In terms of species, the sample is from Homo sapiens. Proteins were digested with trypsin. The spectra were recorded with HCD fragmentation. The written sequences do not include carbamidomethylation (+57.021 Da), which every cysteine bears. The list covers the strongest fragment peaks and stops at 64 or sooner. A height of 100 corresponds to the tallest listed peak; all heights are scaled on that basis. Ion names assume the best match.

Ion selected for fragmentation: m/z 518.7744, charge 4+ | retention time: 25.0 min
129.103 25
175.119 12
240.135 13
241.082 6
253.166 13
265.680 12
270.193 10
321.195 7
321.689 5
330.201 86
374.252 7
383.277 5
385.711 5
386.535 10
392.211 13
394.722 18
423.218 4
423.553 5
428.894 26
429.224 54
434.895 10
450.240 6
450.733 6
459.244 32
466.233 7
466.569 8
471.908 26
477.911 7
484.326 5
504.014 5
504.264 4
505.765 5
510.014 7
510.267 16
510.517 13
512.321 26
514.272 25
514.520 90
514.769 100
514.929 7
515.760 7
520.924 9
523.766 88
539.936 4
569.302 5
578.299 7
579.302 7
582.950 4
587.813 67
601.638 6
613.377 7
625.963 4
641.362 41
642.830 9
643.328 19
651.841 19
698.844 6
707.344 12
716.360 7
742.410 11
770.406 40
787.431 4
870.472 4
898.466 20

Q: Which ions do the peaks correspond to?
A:
- 175.119: y1 +R
- 374.252: y3 +KA
- 265.680: y4^2 +R
- 330.201: y5^2 +E
- 394.722: y6^2 +E
- 459.244: y7^2 +E
- 523.766: y8^2 +E
- 587.813: y9^2 +K
- 392.211: y9^3
- 651.841: y10^2 +Q
- 434.895: y10^3
- 716.360: y11^2 +E
- 477.911: y11^3
- 520.924: y12^3 +E
- 601.638: y14^3 +LE
- 270.193: b2 +LR
- 383.277: b3 +L
- 512.321: b4 +E
- 641.362: b5 +E
- 770.406: b6 +E
- 385.711: b6^2
- 898.466: b7 +Q
- 578.299: b9^2 +KE
- 642.830: b10^2 +E
- 707.344: b11^2 +E
- 321.195: y5-H2O^2
- 321.689: y5-NH3^2
- 450.240: y7-H2O^2
- 450.733: y7-NH3^2
- 579.302: y9-NH3^2
- 643.328: y10-NH3^2
- 253.166: b2-NH3
- 569.302: b9-H2O^2
- 484.326: a4
- 742.410: a6
- 870.472: a7
- 514.272: parent-H2O^4
- 514.520: parent-NH3^4
- 514.769: parent-NH3^4+i

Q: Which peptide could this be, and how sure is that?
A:
* LRLEEEQKEEEERKAR (0.99)

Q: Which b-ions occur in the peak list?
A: b2, b3, b4, b5, b6, b7, b9, b10 and b11.

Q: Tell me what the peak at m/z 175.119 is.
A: m/z 175.119: y1, the last residue (R), charge 1+.

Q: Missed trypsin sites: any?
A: Uncut after R2, K8, R13 and K14; total 4.

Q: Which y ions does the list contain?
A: y1, y3, y4, y5, y6, y7, y8, y9, y10, y11, y12 and y14.